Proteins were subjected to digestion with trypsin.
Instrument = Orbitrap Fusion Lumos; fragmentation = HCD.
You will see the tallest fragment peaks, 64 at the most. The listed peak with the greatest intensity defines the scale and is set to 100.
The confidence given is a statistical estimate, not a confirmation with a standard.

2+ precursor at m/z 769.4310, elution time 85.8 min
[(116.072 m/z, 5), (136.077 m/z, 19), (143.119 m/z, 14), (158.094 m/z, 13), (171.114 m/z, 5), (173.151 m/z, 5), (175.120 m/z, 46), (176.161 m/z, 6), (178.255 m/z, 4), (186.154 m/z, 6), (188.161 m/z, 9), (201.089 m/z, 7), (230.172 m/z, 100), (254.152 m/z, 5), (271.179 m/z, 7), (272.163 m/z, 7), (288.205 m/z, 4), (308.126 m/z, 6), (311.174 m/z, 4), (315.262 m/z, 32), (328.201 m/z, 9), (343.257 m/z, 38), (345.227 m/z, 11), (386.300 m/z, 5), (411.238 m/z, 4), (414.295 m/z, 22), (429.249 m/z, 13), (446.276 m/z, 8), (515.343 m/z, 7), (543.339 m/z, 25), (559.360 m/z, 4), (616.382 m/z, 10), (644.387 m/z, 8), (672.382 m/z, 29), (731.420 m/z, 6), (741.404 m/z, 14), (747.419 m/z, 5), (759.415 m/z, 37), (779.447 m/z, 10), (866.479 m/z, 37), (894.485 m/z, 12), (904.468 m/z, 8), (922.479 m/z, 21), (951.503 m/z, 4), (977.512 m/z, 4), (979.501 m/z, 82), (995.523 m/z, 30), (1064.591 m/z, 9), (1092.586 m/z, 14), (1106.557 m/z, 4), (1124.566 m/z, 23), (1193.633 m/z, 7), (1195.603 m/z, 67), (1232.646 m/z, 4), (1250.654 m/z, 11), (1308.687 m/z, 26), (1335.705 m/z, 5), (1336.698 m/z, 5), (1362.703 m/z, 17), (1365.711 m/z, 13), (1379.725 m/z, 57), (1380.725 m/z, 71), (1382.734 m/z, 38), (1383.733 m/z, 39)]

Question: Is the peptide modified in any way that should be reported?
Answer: Yes, it is modified: a TMT 6/10/11-plex tag on the N-terminus.

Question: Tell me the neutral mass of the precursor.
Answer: (m/z − 1.00728) × 2 = 1536.847 Da.

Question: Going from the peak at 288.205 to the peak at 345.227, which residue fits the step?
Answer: Gap of 57.022 observed, consistent with residue mass 57.021 for glycine (G).

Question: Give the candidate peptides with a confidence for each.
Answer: [TMT6plex]-LAEESYGITGIR
Conf.: almost certain

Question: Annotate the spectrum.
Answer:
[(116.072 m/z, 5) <n/a>, (136.077 m/z, 19) <immonium Y>, (143.119 m/z, 14) <int(GI-CO)>, (158.094 m/z, 13) <y1-NH3>, (171.114 m/z, 5) <int(GI)>, (173.151 m/z, 5) <n/a>, (175.120 m/z, 46) <y1>, (176.161 m/z, 6) <n/a>, (178.255 m/z, 4) <n/a>, (186.154 m/z, 6) <n/a>, (188.161 m/z, 9) <n/a>, (201.089 m/z, 7) <int(AE)>, (230.172 m/z, 100) <whole tag>, (254.152 m/z, 5) <int(GIT-H2O)>, (271.179 m/z, 7) <y2-NH3>, (272.163 m/z, 7) <int(GIT)>, (288.205 m/z, 4) <y2>, (308.126 m/z, 6) <int(SYG)>, (311.174 m/z, 4) <n/a>, (315.262 m/z, 32) <a1>, (328.201 m/z, 9) <y3-NH3>, (343.257 m/z, 38) <b1>, (345.227 m/z, 11) <y3>, (386.300 m/z, 5) <a2>, (411.238 m/z, 4) <n/a>, (414.295 m/z, 22) <b2>, (429.249 m/z, 13) <y4-NH3>, (446.276 m/z, 8) <y4>, (515.343 m/z, 7) <a3>, (543.339 m/z, 25) <b3>, (559.360 m/z, 4) <y5>, (616.382 m/z, 10) <y6>, (644.387 m/z, 8) <a4>, (672.382 m/z, 29) <b4>, (731.420 m/z, 6) <a5>, (741.404 m/z, 14) <b5-H2O>, (747.419 m/z, 5) <n/a>, (759.415 m/z, 37) <b5>, (779.447 m/z, 10) <y7>, (866.479 m/z, 37) <y8>, (894.485 m/z, 12) <a6>, (904.468 m/z, 8) <b6-H2O>, (922.479 m/z, 21) <b6>, (951.503 m/z, 4) <a7>, (977.512 m/z, 4) <y9-H2O>, (979.501 m/z, 82) <b7>, (995.523 m/z, 30) <y9>, (1064.591 m/z, 9) <a8>, (1092.586 m/z, 14) <b8>, (1106.557 m/z, 4) <y10-H2O>, (1124.566 m/z, 23) <y10>, (1193.633 m/z, 7) <b9>, (1195.603 m/z, 67) <y11>, (1232.646 m/z, 4) <b10-H2O>, (1250.654 m/z, 11) <b10>, (1308.687 m/z, 26) <n/a>, (1335.705 m/z, 5) <n/a>, (1336.698 m/z, 5) <n/a>, (1362.703 m/z, 17) <n/a>, (1365.711 m/z, 13) <n/a>, (1379.725 m/z, 57) <n/a>, (1380.725 m/z, 71) <n/a>, (1382.734 m/z, 38) <n/a>, (1383.733 m/z, 39) <n/a>]

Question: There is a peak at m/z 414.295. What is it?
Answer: The peak at m/z 414.295 comes from b2, that is, the first 2 residues (LA), charge 1+.

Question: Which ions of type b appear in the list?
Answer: b1, b2, b3, b4, b5, b6, b7, b8, b9 and b10.

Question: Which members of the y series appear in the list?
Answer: y1, y2, y3, y4, y5, y6, y7, y8, y9, y10 and y11.